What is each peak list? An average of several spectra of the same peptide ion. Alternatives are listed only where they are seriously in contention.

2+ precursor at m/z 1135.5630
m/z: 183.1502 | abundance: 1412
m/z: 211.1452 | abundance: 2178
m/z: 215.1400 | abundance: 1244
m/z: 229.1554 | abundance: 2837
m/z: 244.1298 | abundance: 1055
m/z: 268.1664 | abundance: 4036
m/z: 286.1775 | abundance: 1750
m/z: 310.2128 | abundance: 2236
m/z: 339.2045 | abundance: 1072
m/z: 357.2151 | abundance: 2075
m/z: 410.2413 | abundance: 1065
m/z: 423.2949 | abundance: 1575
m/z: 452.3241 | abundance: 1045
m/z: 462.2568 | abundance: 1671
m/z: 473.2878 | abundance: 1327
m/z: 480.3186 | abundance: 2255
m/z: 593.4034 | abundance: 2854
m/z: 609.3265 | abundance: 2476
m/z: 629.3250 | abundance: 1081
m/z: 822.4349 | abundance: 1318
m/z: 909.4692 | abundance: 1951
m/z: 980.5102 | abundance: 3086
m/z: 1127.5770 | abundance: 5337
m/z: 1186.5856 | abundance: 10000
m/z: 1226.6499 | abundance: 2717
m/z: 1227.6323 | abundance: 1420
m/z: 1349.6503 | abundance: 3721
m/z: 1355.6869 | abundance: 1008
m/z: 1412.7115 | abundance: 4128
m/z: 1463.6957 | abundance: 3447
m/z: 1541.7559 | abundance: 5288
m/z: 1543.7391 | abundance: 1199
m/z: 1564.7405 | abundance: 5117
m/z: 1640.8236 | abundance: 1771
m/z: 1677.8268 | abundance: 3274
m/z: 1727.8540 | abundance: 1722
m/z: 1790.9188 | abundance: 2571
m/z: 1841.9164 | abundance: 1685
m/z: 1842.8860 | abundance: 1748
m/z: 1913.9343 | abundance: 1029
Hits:
1) ATLAAN(+0.98)SVEGEVFASNVFSEVK 99%
Chemical formula: C100H156N24O36 | Monoisotopic mass: 2269.1114 Da | Matched intensity: 50% | Order not fixed by the main ion series: A1-L3, N16-V17, S19-K22
Annotated peaks:
215.1400,internal-TL
229.1554,y2-NH3+
268.1664,b3-H2O+
286.1775,b3+
339.2045,b4-H2O+
357.2151,b4+
410.2413,b5-H2O+
462.2568,y4+
609.3265,y5+
822.4349,y7+
909.4692,y8+
980.5102,y9+
1127.5770,y10+
1226.6499,y11+
1355.6869,y12+
1412.7115,y13+
1541.7559,y14+
1640.8236,y15+
1727.8540,y16+
1842.8860,y17+
1913.9343,y18+

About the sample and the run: The specimen is from Escherichia coli. The data were collected using HCD fragmentation.